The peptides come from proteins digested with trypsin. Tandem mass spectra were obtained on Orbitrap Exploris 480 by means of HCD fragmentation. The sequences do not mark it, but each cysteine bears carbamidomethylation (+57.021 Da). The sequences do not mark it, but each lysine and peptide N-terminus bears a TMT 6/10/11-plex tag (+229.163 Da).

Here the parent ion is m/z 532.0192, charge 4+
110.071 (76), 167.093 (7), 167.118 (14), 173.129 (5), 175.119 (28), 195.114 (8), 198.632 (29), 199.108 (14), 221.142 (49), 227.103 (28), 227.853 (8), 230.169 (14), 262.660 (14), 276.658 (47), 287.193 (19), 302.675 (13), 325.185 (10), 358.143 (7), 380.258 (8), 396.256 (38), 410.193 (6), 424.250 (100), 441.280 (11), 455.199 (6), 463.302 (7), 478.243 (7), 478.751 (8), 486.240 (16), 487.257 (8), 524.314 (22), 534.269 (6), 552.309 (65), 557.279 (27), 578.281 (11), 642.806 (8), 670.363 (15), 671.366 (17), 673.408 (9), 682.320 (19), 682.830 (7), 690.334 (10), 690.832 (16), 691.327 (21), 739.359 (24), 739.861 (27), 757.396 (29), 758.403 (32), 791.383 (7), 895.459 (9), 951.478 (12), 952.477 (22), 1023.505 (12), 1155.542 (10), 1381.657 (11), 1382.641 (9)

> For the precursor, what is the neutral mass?
From (m/z − 1.00728) × 4 we get 2124.048 Da.

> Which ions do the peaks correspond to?
y(1) +R 175.119 | y(4) +SSH 486.240 | y(5) +A 557.279 | y(6) +L 670.363 | y(7) +S 757.396 | y(9) +GH 951.478 | y(13)++ 690.334 | b(1) +G 287.193 | b(2) +H 424.250 | b(3) +Q 552.309 | b(3)++ 276.658 | b(4)++ +P 325.185 | b(7)-NH3++ 478.243 | a(2) 396.256 | a(3) 524.314 | internal-PP-CO 167.118 | internal-PP 195.114 | internal-PE-CO 199.108 | internal-PE 227.103 | internal-PEM 358.143 | internal-PPEM 455.199 | imm(H) 110.071 | intact tag 230.169 | y(13)++ 13C 690.832 | y(13)++ 13C2 691.327

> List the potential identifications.
GHQPPPEMAGHSLASSHR, 99%